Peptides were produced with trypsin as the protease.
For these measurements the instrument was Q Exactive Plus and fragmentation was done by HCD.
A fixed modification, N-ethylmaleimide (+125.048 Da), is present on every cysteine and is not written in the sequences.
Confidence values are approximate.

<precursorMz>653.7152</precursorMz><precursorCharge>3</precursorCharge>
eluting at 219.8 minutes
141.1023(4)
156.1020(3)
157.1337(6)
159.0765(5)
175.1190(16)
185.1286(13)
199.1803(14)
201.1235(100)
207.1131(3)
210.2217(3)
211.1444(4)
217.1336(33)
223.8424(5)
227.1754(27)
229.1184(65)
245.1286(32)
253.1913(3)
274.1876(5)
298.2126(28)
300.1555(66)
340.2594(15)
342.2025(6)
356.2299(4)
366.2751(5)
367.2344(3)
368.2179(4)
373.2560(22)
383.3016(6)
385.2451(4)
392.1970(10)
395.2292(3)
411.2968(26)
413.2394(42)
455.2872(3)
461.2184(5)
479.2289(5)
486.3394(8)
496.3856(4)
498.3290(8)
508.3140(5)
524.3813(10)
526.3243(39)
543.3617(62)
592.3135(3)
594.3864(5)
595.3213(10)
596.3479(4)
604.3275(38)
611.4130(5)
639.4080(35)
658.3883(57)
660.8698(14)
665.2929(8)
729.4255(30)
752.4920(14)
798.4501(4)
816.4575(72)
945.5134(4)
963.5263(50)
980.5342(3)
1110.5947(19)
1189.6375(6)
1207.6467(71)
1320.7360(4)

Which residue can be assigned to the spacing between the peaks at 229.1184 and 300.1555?
For a gap of 71.0371, the match is alanine (A), with residue mass 71.0371.

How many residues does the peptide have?
Residues: 18.

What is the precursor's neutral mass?
1958.124 Da, obtained as 3 × (m/z − 1.00728).

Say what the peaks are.
175.12 (y1 +R), 274.19 (y2 +V), 373.26 (y3 +V), 486.34 (y4 +I), 543.36 (y5 +G), 658.39 (y6 +D), 729.43 (y7 +A), 816.46 (y8 +S), 963.53 (y9 +F), 1110.59 (y10 +F), 1207.65 (y11 +P), 604.33 (y11(2+)), 1320.74 (y12 +L), 660.87 (y12(2+)), 229.12 (b2 +DI), 300.16 (b3 +A), 413.24 (b4 +L), 526.32 (b5 +L), 639.41 (b6 +L), 752.49 (b7 +L), 356.23 (y3-17), 798.45 (y8-18), 945.51 (y9-18), 1189.64 (y11-18), 595.32 (y11-18(2+)), 395.23 (b4-18), 508.31 (b5-18), 201.12 (a2), 385.25 (a4), 498.33 (a5), 611.41 (a6), 157.13 (int IA-28), 159.08 (int SA), 185.13 (int IA), 199.18 (int LL-28), 211.14 (int LP), 217.13 (int PF-28), 227.18 (int LL), 245.13 (int PF), 298.21 (int IAL), 340.26 (int LLL), 392.20 (int PFF), 411.30 (int IALL), 479.23 (int PFFS), 665.29 (int PFFSAD)

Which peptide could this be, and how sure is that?
DIALLLLPFFSADGIVVR (firm, 99%)

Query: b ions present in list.
b2, b3, b4, b5, b6 and b7.